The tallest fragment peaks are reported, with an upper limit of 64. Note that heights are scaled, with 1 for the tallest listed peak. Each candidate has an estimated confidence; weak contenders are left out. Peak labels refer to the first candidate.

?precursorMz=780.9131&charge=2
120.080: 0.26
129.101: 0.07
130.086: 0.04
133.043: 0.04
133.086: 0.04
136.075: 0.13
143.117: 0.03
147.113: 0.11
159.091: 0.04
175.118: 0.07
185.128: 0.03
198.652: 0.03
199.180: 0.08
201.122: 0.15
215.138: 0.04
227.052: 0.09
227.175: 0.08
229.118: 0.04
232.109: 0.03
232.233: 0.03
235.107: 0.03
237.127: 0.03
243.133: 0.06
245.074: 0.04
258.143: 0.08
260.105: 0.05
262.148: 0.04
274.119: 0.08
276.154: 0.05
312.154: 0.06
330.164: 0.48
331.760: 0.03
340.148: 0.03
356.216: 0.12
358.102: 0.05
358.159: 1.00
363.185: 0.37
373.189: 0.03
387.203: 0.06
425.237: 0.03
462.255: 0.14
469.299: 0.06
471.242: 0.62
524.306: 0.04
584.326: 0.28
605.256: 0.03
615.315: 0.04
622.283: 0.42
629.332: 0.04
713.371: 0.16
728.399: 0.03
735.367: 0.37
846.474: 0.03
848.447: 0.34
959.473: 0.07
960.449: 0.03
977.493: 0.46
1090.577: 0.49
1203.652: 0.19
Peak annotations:
mz,ion
147.113,y1
276.154,y2
363.185,y3
462.255,y4
622.283,y5
735.367,y6
848.447,y7
977.493,y8
1090.577,y9
1203.652,y10
245.074,b2
358.159,b3
471.242,b4
584.326,b5
713.371,b6
129.101,y1-H2O
130.086,y1-NH3
258.143,y2-H2O
605.256,y5-NH3
959.473,y8-H2O
340.148,b3-H2O
330.164,a3
199.180,int IL-CO
201.122,int DI-CO
215.138,int LE-CO
227.175,int IL
229.118,int DI
232.109,int C[Carbamidomethyl]V-CO
243.133,int LE
260.105,int C[Carbamidomethyl]V
274.119,int LC[Carbamidomethyl]
356.216,int LLE
373.189,int LC[Carbamidomethyl]V
387.203,int LLC[Carbamidomethyl]
469.299,int ILLE
133.043,Imm-C(cam)
Candidate: [Acetyl]-SDILLELLC[Carbamidomethyl]VSEK
Confidence in the match: 0.99
Next best: none
Formula: C68H117N15O24S | Precursor mass error: -0.0 ppm | Share of listed intensity explained: 85% | Cleavages seen: 11 of 12 | Organism: Mus musculus | Neutral mass: 1559.812 Da | Order not shown by the fragments: S1-D2

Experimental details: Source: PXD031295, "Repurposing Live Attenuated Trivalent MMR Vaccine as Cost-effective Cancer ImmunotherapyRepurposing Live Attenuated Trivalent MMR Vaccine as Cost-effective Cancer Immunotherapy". The biological material was derived from Mus musculus. The sample: strain: Hepa 1-6 syngeneic tumor; material: tumor tissue, formalin-fixed paraffin-embedded. Cleaved with trypsin. Instrument of acquisition: Orbitrap Exploris 480.